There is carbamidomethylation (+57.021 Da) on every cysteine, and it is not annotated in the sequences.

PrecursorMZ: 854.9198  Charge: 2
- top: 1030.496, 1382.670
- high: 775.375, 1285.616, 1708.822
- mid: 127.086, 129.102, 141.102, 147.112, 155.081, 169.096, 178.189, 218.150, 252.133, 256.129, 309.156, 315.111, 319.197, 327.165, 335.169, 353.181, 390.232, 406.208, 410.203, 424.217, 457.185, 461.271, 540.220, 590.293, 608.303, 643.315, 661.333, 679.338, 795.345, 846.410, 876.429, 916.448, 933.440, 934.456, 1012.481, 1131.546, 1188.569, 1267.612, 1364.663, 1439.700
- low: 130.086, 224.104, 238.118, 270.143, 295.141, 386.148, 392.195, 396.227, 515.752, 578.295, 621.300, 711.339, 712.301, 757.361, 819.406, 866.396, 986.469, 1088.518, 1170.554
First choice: APTGPPGTPGTPGCAATAK (confidence 99%)
Calculated monoisotopic mass: 1707.8250 Da
Error: +0.0 ppm
Backbone bonds with an ion: 17 of 18
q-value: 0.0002
Neutral mass: 1707.825 Da
Residues the ladder does not order: P12-G13
Labelled peaks: internal GP-CO = 127.086 | y1-H2O = 129.102 | y1-NH3 = 130.086 | a2 = 141.102 | y1 = 147.112 | internal GP = 155.081 | b2 = 169.096 | y2 = 218.150 | internal PTG-H2O = 238.118 | b3-H2O = 252.133 | internal PTG = 256.129 | b3 = 270.143 | b4-H2O = 309.156 | internal PGC = 315.111 | y3 = 319.197 | b4 = 327.165 | internal PTGP = 353.181 | internal PGCA = 386.148 | y4 = 390.232 | b5-H2O = 406.208 | internal PGTPG = 410.203 | b5 = 424.217 | internal PGCAA = 457.185 | y5 = 461.271 | y11(2+) = 515.752 | b7 = 578.295 | y6 = 621.300 | y14(2+) = 643.315 | b8-H2O = 661.333 | b8 = 679.338 | y16-H2O(2+) = 711.339 | y8-H2O = 757.361 | y8 = 775.375 | y18(2+) = 819.406 | precursor-NH3(2+) = 846.410 | y9 = 876.429 | b11-H2O = 916.448 | y10 = 933.440 | b11 = 934.456 | y11-H2O = 1012.481 | y11 = 1030.496 | b13 = 1088.518 | y12 = 1131.546 | y13-H2O = 1170.554 | y13 = 1188.569 | y14-H2O = 1267.612 | y14 = 1285.616 | y15-H2O = 1364.663 | y15 = 1382.670 | y16 = 1439.700 | precursor = 1708.822

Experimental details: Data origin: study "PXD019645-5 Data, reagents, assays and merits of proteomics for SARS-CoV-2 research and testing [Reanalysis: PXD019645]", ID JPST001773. Proteins were digested with trypsin. Recorded on Orbitrap Fusion Lumos.